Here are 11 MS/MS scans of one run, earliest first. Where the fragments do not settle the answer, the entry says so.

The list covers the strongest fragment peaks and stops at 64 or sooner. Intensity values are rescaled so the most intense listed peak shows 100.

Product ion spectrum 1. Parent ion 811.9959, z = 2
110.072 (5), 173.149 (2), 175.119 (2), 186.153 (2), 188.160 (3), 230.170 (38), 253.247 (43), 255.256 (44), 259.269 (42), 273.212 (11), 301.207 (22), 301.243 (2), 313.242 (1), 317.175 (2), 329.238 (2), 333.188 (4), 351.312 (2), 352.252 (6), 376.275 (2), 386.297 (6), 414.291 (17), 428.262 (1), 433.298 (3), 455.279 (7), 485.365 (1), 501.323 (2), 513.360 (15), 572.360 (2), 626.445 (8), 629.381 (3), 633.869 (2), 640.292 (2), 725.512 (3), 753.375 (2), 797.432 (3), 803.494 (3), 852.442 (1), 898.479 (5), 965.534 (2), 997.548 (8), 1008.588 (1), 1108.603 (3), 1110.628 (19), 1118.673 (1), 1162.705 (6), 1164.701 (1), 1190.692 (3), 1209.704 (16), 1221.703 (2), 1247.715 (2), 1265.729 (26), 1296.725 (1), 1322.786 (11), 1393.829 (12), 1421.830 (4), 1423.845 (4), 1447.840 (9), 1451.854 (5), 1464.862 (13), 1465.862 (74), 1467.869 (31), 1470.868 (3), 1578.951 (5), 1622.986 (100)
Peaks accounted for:
y1 376.275
y2 433.298
y5 797.432
y6 898.479
y7 997.548
y8 1110.628
y9 1209.704
y10 1322.786
b1 301.207
b2 414.291
b3 513.360
b4 626.445
b5 725.512
b9 1190.692
b10 1247.715
a1 273.212
a2 386.297
a3 485.365
a9 1162.705
parent 1622.986
tag ion 230.170
Call: (+229.16)-AIVIVTVNEGK(+229.16) with a sodium ion in place of a proton (+21.982 Da); the site is not settled
Certainty: 0.90

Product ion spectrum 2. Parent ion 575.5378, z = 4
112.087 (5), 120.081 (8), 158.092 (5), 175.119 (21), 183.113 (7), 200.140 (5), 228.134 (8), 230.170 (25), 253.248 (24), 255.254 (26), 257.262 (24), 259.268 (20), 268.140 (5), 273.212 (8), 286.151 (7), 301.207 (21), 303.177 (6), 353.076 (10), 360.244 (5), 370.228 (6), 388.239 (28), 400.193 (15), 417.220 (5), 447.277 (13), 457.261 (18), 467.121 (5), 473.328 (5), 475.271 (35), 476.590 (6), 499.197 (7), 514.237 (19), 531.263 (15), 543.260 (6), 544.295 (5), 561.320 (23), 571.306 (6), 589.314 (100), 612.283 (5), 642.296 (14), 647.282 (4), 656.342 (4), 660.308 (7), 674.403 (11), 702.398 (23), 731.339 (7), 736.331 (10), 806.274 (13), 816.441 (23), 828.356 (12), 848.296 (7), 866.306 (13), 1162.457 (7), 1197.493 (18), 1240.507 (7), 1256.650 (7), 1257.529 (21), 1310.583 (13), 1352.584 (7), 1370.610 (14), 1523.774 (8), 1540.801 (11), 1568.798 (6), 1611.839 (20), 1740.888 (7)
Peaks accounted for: no assignments
Call: none found

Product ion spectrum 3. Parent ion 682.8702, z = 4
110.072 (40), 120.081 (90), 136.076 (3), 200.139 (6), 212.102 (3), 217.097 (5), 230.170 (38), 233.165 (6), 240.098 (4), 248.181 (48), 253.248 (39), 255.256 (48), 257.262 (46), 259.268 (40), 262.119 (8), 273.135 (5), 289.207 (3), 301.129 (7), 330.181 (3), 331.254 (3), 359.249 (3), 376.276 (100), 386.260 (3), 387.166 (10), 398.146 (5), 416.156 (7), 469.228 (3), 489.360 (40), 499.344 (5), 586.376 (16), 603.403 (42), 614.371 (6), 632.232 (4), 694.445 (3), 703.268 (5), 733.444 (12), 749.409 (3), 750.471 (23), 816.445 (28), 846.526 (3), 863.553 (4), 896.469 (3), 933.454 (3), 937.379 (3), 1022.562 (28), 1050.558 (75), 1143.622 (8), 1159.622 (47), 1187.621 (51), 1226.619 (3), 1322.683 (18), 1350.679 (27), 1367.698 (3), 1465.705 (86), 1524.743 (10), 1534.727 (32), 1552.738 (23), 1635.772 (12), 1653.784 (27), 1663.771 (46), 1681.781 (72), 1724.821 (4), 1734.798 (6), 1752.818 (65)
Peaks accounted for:
y1 376.276
y2 489.360
y3 603.403
y4 750.471
y5 863.553
b6 816.445
b8 1050.558
b9 1187.621
b10 1350.679
b11 1465.705
b12 1552.738
b13 1681.781
b14 1752.818
b15 2+ 933.454
y1-NH3 359.249
y3-NH3 586.376
y4-NH3 733.444
y5-NH3 846.526
b7-NH3 896.469
b12-H2O 1534.727
b13-H2O 1663.771
b14-H2O 1734.798
a8 1022.562
a9 1159.622
a10 1322.683
a12 1524.743
a13 1653.784
a14 1724.821
internal FN 262.119
internal HY-CO 273.135
internal HY 301.129
internal HYD 416.156
imm H 110.072
imm F 120.081
imm Y 136.076
tag ion 230.170
Call: (+229.16)-AN(-17.03)AFLSPHHYDSEAILFNIK(+229.16)
Certainty: 0.65
Other possibilities: something unlisted [0.35]

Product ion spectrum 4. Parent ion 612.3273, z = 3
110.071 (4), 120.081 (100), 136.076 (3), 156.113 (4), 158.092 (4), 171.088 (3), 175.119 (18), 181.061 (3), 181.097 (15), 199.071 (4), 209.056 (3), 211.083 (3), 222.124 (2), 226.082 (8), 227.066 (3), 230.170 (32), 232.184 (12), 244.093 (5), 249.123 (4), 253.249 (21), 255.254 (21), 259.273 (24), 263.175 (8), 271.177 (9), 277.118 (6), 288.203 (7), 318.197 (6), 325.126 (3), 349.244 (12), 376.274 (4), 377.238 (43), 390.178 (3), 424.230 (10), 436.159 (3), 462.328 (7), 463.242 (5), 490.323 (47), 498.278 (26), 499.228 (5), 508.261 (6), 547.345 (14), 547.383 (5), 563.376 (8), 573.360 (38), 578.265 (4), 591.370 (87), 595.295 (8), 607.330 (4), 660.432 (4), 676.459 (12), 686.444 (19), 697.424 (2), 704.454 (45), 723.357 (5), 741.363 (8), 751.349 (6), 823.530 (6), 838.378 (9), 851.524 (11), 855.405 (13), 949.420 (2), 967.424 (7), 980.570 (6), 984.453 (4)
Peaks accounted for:
y1 175.119
y2 288.203
y4 498.278
y6 741.363
y7 855.405
y8 984.453
b1 377.238
b2 490.323
b3 591.370
b4 704.454
b5 851.524
b6 980.570
y1-NH3 158.092
y2-NH3 271.177
y3-NH3 424.230
y5-NH3 595.295
y6-H2O 723.357
y7-NH3 838.378
y8-NH3 967.424
b3-H2O 573.360
b4-H2O 686.444
a1 349.244
a2 462.328
a3 563.376
a4 676.459
a5 823.530
internal GH(+15.99) 211.083
internal EN-H2O 226.082
internal EN 244.093
internal FE-CO 249.123
internal FE 277.118
internal NGH(+15.99) 325.126
imm H 110.071
imm F 120.081
tag ion 230.170
Call: (+229.16)-FLTLFENENGH(+15.99)IR
Certainty: 0.75
Other possibilities: something unlisted [0.25]

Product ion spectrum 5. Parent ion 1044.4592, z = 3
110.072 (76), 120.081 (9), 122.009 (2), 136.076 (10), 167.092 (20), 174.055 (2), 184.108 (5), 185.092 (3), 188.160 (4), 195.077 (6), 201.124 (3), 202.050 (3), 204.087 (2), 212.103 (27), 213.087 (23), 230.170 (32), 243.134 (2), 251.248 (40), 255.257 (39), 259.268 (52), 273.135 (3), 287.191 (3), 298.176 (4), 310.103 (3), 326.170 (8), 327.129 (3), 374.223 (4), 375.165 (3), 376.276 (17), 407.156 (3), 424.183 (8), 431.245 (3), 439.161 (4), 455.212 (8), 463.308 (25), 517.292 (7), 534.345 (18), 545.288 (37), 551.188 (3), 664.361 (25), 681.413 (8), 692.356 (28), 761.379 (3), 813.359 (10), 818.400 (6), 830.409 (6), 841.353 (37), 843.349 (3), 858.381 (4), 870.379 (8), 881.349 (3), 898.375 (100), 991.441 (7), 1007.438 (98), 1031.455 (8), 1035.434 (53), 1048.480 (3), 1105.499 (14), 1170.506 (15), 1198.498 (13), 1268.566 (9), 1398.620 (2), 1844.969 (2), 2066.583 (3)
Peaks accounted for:
y1 376.276
y2 463.308
y3 534.345
y4 681.413
y5 830.409
y6 1048.480
y7 1105.499
y8 1268.566
y11 2+ 813.359
b1 287.191
b2 374.223
b3 431.245
b4 545.288
b5 692.356
b6 841.353
b7 898.375
b8 1035.434
b9 1198.498
y6-NH3 1031.455
b7-NH3 881.349
a4 517.292
a5 664.361
a7 870.379
a8 1007.438
a9 1170.506
internal PN-CO 184.108
internal PD-CO 185.092
internal PN 212.103
internal PD 213.087
internal IE 243.134
internal PDI 326.170
internal NPD 327.129
internal YPN 375.165
internal PNPD 424.183
internal YGW[+31.9898] 439.161
internal PDIE 455.212
imm H 110.072
imm F 120.081
imm Y 136.076
tag ion 230.170
Call: [+229.1629]-GSGNFC[+45.9877]GHYPNPDIEYGW[+31.9898]C[+45.9877]FASK[+229.1629]
Certainty: 0.40
Other possibilities: something unlisted [0.60]

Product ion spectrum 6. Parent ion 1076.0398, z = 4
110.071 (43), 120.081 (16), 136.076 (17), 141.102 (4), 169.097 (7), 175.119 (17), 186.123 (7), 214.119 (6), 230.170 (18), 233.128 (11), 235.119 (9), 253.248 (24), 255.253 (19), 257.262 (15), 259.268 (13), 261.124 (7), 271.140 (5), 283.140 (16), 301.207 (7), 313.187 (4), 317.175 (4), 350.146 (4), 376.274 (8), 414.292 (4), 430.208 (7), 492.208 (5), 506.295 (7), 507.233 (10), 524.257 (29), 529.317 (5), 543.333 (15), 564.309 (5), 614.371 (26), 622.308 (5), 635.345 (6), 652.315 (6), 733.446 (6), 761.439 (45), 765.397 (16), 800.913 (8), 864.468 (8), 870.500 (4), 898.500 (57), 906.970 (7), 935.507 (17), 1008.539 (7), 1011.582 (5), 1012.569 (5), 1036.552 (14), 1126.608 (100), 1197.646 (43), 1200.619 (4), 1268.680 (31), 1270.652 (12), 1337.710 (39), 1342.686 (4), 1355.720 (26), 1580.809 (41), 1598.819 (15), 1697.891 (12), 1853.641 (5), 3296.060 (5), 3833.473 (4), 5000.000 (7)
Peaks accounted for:
y1 175.119
y4 524.257
y5 652.315
y6 765.397
y7 864.468
y8 935.507
y9 1036.552
y11 1270.652
b1 301.207
b2 414.292
b3 543.333
b4 614.371
b5 761.439
b6 898.500
b7 1011.582
b7 2+ 506.295
b8 1126.608
b9 1197.646
b10 1268.680
b11 1355.720
b13 1598.819
b14 1697.891
y4-NH3 507.233
b11-H2O 1337.710
b13-H2O 1580.809
a5 733.446
a6 870.500
internal PA-CO 141.102
internal PA 169.097
internal PY-CO 233.128
internal PH 235.119
internal PY 261.124
internal PAN 283.140
internal PHD 350.146
internal SWGV 430.208
internal PYSGS 492.208
imm H 110.071
imm F 120.081
imm Y 136.076
tag ion 230.170
Call: (+229.16)-ALEAFHLDAASWGVN(+0.98)VQPYSGSPANFAAYTAVLQPHDR
Certainty: 0.50
Other possibilities: (+229.16)-ALEAFHLDAASWGVNVQPYSGSPANFAAYTAVLQPHDR with an M+1 precursor [0.25]; (+229.16)-ALEAFHLDAASWGVNVQPYSGSPAN(+0.98)FAAYTAVLQPHDR [0.10]; something unlisted [0.15]
From protein: Serine hydroxymethyltransferase (KIW84_052968, A0A9D4WP21); Taxon: Pisum sativum

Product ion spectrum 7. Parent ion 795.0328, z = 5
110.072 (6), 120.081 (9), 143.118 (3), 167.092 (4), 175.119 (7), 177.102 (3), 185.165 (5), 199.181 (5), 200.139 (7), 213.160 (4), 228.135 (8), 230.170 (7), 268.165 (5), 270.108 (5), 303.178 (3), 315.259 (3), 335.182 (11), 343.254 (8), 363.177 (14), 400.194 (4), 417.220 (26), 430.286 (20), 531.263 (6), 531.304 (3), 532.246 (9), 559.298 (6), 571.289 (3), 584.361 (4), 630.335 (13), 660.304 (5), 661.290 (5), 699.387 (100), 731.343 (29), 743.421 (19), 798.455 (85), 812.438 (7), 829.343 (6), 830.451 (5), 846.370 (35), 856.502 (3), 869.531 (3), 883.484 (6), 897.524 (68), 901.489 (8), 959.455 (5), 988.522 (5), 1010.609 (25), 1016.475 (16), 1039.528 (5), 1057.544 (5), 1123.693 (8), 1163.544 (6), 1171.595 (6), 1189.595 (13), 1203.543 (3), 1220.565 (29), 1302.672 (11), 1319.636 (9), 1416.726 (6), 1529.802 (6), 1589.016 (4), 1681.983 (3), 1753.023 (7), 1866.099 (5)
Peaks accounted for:
y1 175.119
y2 303.178
y3 417.220
y4 531.263
y5 660.304
y6 731.343
y7 846.370
y8 959.455
y9 1016.475
y10 1163.544
y11 1220.565
y12 1319.636
b1 343.254
b2 430.286
b4 584.361
b5 699.387
b6 798.455
b7 897.524
b8 1010.609
b9 1123.693
b15 1681.983
b16 1753.023
b17 1866.099
y3-NH3 400.194
y7-NH3 829.343
y11-NH3 1203.543
a1 315.259
a7 869.531
internal VI-CO 185.165
internal NL-CO 200.139
internal VI 213.160
internal NL 228.135
internal PVA 268.165
internal PGD 270.108
internal PAGH 363.177
internal PAGHPV 559.298
imm H 110.072
imm F 120.081
tag ion 230.170
Call: (+229.16)-LSPGDVVIIPAGHPVAISASSNLNLVGFGIN(+0.98)AENNQR
Certainty: 0.75
Other possibilities: (+229.16)-LSPGDVVIIPAGHPVAISASSNLNLVGFGINAEN(+0.98)NQR [0.20]
From protein: Cupin type-1 domain-containing protein (KIW84_065582, A0A9D5ACP5); Taxon: Pisum sativum

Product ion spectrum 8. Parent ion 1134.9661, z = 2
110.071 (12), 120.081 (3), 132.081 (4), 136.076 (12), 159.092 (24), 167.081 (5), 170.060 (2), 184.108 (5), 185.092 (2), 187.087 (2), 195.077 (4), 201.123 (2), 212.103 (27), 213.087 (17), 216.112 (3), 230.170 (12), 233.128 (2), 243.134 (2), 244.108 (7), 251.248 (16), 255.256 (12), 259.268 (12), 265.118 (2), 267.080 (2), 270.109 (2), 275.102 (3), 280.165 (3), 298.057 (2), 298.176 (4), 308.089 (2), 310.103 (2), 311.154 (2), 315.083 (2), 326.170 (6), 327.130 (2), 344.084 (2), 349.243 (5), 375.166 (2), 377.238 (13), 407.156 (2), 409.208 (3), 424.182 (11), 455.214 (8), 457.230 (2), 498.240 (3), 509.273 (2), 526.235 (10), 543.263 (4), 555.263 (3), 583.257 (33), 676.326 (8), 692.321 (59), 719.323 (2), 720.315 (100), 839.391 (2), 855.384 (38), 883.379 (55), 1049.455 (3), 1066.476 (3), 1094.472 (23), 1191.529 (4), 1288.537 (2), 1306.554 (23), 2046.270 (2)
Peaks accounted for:
y2 315.083
b1 377.238
b2 526.235
b3 583.257
b4 720.315
b5 883.379
b7 1094.472
b8 1191.529
b9 1306.554
b9-H2O 1288.537
a1 349.243
a2 498.240
a3 555.263
a4 692.321
a5 855.384
a7 1066.476
internal PN-CO 184.108
internal PD-CO 185.092
internal PN 212.103
internal PD 213.087
internal GW-CO 216.112
internal IE 243.134
internal GW 244.108
internal PDI 326.170
internal NPD 327.130
internal C[+45.9877]GH 344.084
internal YPN 375.166
internal PNPD 424.182
internal PDIE 455.214
imm H 110.071
imm F 120.081
imm Y 136.076
imm W 159.092
tag ion 230.170
Call: [+229.1629]-FC[+45.9877]GHYPNPDIEYGWC[+45.9877]F
Certainty: 0.90

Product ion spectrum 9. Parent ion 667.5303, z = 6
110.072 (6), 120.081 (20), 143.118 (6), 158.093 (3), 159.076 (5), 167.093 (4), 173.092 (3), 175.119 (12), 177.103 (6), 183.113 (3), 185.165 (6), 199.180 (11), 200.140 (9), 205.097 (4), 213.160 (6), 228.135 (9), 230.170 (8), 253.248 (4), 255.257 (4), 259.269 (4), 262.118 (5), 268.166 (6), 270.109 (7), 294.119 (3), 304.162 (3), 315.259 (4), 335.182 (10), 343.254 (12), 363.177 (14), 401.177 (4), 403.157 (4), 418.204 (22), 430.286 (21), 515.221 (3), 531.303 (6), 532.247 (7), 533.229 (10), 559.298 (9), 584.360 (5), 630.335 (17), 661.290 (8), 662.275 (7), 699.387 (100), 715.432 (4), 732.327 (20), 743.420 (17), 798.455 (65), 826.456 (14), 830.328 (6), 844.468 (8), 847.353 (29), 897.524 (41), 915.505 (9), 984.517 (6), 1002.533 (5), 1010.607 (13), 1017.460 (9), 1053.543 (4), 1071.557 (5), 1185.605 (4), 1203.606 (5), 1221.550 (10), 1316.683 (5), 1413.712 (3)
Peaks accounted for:
y1 175.119
y2 304.162
y3 418.204
y4 532.247
y5 661.290
y6 732.327
y7 847.353
y9 1017.460
y11 1221.550
b1 343.254
b2 430.286
b4 584.360
b5 699.387
b6 798.455
b7 897.524
b8 1010.607
y1-NH3 158.093
y3-NH3 401.177
y4-NH3 515.221
y7-NH3 830.328
a1 315.259
internal AS 159.076
internal TA 173.092
internal GF-CO 177.103
internal VI-CO 185.165
internal NL-CO 200.140
internal GF 205.097
internal VI 213.160
internal NL 228.135
internal GFG 262.118
internal PVA 268.166
internal PGD 270.109
internal PAGH 363.177
internal PAGHPV 559.298
imm H 110.072
imm F 120.081
tag ion 230.170
Call: (+229.16)-LSPGDVVIIPAGHPVAITASSNLNLLGFGIN(+0.98)AENNER
Certainty: 0.85
Other possibilities: something unlisted [0.15]
PTMs: a TMT 6/10/11-plex tag on the N-terminus and deamidation on N31; Precursor mass error: +2.8 ppm; From protein: Convicilin (cvc, Q9M3X6); Taxon: Pisum sativum

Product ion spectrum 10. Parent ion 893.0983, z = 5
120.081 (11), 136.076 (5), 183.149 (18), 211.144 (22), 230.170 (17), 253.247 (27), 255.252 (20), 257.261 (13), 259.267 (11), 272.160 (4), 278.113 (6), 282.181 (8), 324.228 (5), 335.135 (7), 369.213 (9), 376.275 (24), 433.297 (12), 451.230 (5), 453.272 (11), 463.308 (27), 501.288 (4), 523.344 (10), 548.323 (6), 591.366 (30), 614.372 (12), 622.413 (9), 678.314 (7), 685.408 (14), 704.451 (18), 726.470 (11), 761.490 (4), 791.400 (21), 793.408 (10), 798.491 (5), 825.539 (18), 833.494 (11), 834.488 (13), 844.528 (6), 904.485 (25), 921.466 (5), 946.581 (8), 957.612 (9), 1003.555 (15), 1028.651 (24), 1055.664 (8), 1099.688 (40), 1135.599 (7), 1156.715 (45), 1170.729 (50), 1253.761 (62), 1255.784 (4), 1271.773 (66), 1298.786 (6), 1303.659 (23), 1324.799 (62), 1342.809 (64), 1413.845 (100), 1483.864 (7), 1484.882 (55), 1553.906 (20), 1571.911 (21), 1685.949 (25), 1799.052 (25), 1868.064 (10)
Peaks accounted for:
y1 376.275
y2 463.308
y3 591.366
y4 704.451
y5 833.494
y6 946.581
y8 1156.715
y9 1255.784
b3 844.528
b4 957.612
b5 1028.651
b6 1099.688
b7 1170.729
b8 1271.773
b9 1342.809
b10 1413.845
b11 1484.882
b12 1571.911
b13 1685.949
b14 1799.052
b8-H2O 1253.761
b9-H2O 1324.799
b12-H2O 1553.906
b15-H2O 1868.064
internal PL-CO 183.149
internal PL 211.144
internal NY 278.113
internal PLA 282.181
internal PLI 324.228
internal NYG 335.135
internal PLIE 453.272
imm F 120.081
imm Y 136.076
tag ion 230.170
Call: (+229.16)-K(+229.16)QELAAATAAASNLSVEDDPLAVNYGFVPLIEIQSK(+229.16) with an M+1 precursor
Certainty: 0.90
Other possibilities: (+229.16)-K(+229.16)QELAAATAAASNLSVEDDPLAVN(+0.98)YGFVPLIEIQSK(+229.16) [0.10]
PTMs: a TMT 6/10/11-plex tag on the N-terminus, a TMT 6/10/11-plex tag on K1 and a TMT 6/10/11-plex tag on K36; From protein: aspartate--tRNA ligase (KIW84_060721, A0A9D4W273); Taxon: Pisum sativum

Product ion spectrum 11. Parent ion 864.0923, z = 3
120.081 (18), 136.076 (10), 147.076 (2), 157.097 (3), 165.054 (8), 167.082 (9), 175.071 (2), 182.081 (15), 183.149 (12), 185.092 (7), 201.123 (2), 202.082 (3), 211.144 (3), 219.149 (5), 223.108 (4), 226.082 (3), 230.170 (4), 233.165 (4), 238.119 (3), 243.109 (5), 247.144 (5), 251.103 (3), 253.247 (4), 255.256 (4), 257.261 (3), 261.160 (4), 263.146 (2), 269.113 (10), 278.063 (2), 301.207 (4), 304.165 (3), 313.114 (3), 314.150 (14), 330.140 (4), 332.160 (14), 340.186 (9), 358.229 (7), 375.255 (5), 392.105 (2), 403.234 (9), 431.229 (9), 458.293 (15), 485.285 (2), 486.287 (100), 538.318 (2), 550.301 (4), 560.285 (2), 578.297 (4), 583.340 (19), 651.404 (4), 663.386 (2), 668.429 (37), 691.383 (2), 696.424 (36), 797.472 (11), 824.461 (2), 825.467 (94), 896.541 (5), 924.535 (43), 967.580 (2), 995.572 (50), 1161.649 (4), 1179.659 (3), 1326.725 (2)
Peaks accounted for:
y1 182.081
y2 269.113
b1 301.207
b2 358.229
b3 486.287
b4 583.340
b5 696.424
b6 825.467
b7 924.535
b8 995.572
b10 1179.659
b11 1326.725
y2-H2O 251.103
b10-H2O 1161.649
a3 458.293
a5 668.429
a6 797.472
a7 896.541
a8 967.580
internal SS-CO 147.076
internal PS-CO 157.097
internal PS-H2O 167.082
internal SS 175.071
internal PI-CO 183.149
internal PS 185.092
internal SN 202.082
internal PI 211.144
internal FV-CO 219.149
internal FL-CO 233.165
internal NQ 243.109
internal FV 247.144
internal FL 261.160
internal QC[+45.9877] 278.063
internal PSF-H2O 314.150
internal SNQ 330.140
internal PSF 332.160
internal PIE 340.186
internal NQC[+45.9877] 392.105
internal PSFV 431.229
internal PSFVF 578.297
internal PSFVFL 691.383
imm F 120.081
imm Y 136.076
tag ion 230.170
Call: [+229.1629]-AGQPIEVAPSFVFLASNQC[+45.9877]SSY
Certainty: 0.90
From protein: NADPH-dependent aldehyde reductase 1 (KIW84_030484, A0A9D4XPH4); Taxon: Pisum sativum

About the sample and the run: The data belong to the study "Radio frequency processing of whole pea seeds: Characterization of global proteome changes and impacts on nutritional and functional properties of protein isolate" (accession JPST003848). The sample analysed here came from Lathyrus oleraceus subsp. oleraceus. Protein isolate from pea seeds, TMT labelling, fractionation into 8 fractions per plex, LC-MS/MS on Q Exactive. Protein cleavage by trypsin. Instrument: Q Exactive.